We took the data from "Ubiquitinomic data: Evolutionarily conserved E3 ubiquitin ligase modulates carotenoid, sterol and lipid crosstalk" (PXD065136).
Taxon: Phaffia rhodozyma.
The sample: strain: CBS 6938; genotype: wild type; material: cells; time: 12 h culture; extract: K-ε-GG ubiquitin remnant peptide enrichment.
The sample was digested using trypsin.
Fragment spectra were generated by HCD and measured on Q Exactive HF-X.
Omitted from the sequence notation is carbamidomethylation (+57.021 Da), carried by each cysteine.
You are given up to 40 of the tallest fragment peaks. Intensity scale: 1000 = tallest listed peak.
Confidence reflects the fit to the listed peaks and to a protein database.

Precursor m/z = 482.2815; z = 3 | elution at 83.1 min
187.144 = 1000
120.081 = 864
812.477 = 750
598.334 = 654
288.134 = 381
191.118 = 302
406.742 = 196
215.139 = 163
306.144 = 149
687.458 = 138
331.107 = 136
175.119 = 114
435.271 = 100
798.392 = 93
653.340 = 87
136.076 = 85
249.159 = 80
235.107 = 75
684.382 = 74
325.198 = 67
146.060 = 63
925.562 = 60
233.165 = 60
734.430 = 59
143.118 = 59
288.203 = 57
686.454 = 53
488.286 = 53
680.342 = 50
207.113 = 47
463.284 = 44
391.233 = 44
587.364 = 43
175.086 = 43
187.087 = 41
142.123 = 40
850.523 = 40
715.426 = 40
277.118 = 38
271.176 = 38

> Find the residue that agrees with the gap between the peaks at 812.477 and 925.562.
Measured gap 113.085 versus residue mass 113.084: a match to leucine or isoleucine (L/I).

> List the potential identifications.
TIASFLPARPPFK (confident)

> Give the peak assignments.
* 120.081 = F immonium
* 187.144 = a2
* 207.113 = int(SF-CO)
* 215.139 = b2
* 235.107 = int(SF)
* 288.134 = int(ASF-H2O)
* 306.144 = int(ASF)
* 325.198 = int(PAR)
* 391.233 = y3
* 406.742 = y7++
* 463.284 = y8++
* 488.286 = y4
* 715.426 = y6
* 812.477 = y7
* 925.562 = y8

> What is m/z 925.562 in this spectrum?
Ion: y8. m/z: 925.562. Corresponds to the last 8 residues (LPARPPFK), charge 1+.